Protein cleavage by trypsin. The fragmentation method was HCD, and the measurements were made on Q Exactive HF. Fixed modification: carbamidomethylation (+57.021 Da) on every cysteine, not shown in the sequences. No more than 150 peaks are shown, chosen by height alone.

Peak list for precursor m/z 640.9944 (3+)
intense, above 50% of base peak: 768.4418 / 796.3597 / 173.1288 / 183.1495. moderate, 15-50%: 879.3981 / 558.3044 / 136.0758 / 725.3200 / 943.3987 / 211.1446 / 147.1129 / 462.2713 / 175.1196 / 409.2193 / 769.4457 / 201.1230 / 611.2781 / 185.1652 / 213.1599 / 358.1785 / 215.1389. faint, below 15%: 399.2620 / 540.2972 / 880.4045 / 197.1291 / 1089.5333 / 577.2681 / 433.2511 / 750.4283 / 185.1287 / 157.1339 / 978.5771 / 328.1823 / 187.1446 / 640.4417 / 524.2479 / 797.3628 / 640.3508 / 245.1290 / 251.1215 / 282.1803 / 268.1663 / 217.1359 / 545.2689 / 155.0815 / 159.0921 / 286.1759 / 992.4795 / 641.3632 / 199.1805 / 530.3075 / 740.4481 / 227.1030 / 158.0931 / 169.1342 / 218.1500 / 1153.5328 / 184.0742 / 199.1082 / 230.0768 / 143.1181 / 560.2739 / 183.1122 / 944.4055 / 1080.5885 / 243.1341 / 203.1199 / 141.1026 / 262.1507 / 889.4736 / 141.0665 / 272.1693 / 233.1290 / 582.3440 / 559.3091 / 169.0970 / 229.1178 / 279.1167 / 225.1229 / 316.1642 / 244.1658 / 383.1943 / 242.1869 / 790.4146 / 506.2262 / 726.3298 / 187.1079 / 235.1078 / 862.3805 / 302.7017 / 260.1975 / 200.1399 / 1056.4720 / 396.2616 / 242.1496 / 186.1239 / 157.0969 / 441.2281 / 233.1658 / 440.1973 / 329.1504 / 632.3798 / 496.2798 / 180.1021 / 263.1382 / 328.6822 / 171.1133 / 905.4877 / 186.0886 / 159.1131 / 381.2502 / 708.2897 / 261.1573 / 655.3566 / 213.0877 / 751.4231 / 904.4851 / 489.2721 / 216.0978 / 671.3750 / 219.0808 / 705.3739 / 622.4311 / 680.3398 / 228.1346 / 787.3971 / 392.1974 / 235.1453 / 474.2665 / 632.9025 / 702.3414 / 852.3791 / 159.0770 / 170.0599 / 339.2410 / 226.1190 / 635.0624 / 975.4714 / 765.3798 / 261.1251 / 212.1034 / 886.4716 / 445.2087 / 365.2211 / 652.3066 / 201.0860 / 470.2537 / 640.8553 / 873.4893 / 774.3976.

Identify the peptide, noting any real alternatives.
KGWSVPLPIM[Oxidation]ANSDFSR
Estimated confidence: 99%
Competing matches: none in contention

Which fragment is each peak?
158.0931 (y1-NH3); 159.0921 (W immonium); 169.0970 (b2-NH3); 175.1196 (y1); 186.1239 (b2); 262.1507 (y2); 328.1823 (b6^2+); 328.6822 (b6^2+ iso1); 358.1785 (int PIM[Oxidation]); 392.1974 (y3-NH3); 409.2193 (y3); 433.2511 (b8^2+); 441.2281 (b4-H2O); 524.2479 (y4); 530.3075 (a5); 540.2972 (b5-H2O); 545.2689 (y10-CH4SO^2+); 558.3044 (b5); 559.3091 (b5 iso1); 577.2681 (y10^2+); 611.2781 (y5); 655.3566 (b6); 708.2897 (y6-NH3); 725.3200 (y6); 726.3298 (y6 iso1); 740.4481 (a7); 750.4283 (b7-H2O); 768.4418 (b7); 769.4457 (b7 iso1); 796.3597 (y7); 797.3628 (y7 iso1); 879.3981 (y8-CH4SO); 880.4045 (y8-CH4SO iso1); 943.3987 (y8); 944.4055 (y8 iso1); 978.5771 (b9); 992.4795 (y9-CH4SO); 1056.4720 (y9); 1089.5333 (y10-CH4SO); 1153.5328 (y10)

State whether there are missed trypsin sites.
No cut occurred after K1, so the count is 1.

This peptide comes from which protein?
Large ribosomal subunit protein uL4 (rpl-4, O02056, Caenorhabditis elegans), residues 275 to 291.